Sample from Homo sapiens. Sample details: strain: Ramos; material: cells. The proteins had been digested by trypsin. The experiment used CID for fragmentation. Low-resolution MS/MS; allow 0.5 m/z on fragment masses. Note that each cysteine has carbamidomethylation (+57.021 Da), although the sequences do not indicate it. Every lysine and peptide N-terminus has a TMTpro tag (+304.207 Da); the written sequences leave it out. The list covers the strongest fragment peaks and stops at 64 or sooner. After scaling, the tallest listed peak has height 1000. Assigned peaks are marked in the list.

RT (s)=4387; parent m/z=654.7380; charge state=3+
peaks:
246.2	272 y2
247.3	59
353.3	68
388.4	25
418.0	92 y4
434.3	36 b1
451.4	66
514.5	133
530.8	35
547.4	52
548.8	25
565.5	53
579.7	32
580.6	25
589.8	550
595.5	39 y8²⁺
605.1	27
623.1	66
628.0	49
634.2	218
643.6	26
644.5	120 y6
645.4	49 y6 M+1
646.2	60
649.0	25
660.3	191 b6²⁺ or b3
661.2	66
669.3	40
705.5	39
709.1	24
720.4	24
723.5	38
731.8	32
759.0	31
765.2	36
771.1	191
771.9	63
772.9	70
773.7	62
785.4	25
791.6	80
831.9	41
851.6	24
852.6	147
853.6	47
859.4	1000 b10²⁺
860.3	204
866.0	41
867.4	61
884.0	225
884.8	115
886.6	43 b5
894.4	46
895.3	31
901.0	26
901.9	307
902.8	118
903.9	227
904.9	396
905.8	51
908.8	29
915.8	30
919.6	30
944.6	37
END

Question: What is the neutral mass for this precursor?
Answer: 1961.192 Da, which is the difference m/z − 1.00728 multiplied by 3.

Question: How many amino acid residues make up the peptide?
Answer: 12 amino acid residues.

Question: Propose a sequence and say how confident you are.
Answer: EIILLKPEGDAR
Confidence in the match: near certain, 99%
Alternatives: none found

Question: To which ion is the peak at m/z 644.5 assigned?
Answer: m/z 644.5 is due to y6, that is, the last 6 residues (PEGDAR), charge 1+.

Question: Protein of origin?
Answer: Nesprin-2 (SYNE2, Q8WXH0), residues 2085 to 2096.

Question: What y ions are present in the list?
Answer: y2, y4, y6 and y8.